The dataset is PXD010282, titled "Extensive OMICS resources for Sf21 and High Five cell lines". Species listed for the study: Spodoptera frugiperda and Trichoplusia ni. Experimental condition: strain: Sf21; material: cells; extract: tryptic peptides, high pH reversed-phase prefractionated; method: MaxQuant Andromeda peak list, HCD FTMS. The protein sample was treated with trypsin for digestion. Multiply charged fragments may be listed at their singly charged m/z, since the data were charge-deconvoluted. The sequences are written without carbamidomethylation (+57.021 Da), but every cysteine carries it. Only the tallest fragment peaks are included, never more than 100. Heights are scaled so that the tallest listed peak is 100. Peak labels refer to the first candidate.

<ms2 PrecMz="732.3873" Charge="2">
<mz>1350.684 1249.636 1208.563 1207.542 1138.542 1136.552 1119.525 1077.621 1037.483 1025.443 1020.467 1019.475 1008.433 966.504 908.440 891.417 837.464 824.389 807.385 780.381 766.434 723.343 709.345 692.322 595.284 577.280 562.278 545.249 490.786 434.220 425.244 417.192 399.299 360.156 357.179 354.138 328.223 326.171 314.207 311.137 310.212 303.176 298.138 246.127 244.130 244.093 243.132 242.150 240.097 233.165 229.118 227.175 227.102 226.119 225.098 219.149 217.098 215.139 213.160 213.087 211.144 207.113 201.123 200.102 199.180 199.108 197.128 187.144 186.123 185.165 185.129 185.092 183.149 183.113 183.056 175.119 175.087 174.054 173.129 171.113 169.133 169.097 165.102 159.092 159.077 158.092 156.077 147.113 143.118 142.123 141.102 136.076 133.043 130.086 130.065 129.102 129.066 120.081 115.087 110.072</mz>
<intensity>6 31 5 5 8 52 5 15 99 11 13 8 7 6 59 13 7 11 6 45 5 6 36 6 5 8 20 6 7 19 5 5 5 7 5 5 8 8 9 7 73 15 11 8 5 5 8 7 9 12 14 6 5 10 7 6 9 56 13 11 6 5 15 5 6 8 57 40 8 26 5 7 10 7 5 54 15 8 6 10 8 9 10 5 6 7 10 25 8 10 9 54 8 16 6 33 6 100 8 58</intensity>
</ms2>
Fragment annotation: F immonium (120.08); y8 (1037.48); b3-H2O (310.21); y7 (908.44); b2-H2O (197.13); b2 (215.14); y1 (175.12); y9 (1136.55); y6 (780.38); a2 (187.14); y5 (709.35); y10 (1249.64); int. LV-CO (185.17); y4 (562.28); y3 (434.22); int. VE-CO (201.12); y2 (303.18); int. VE (229.12); int. LV (213.16); y7-NH3 (891.42); int. TLV (314.21); y8-H2O (1019.48); b3 (328.22); y1-NH3 (158.09); y5-NH3 (692.32); y4-NH3 (545.25); y11 (1350.68); y3-NH3 (417.19); int. VEQ (357.18); y9-NH3 (1119.53); int. QA (200.10)
Candidate: ITLVEQAFQMQR
Certainty: 99%
PTMs: none; Chemical formula: C64H106N18O19S; Monoisotopic mass: 1462.7602 Da; Mass error: -0.1 ppm; Observed mass: 1462.760 Da; Residues whose order the peaks leave open: none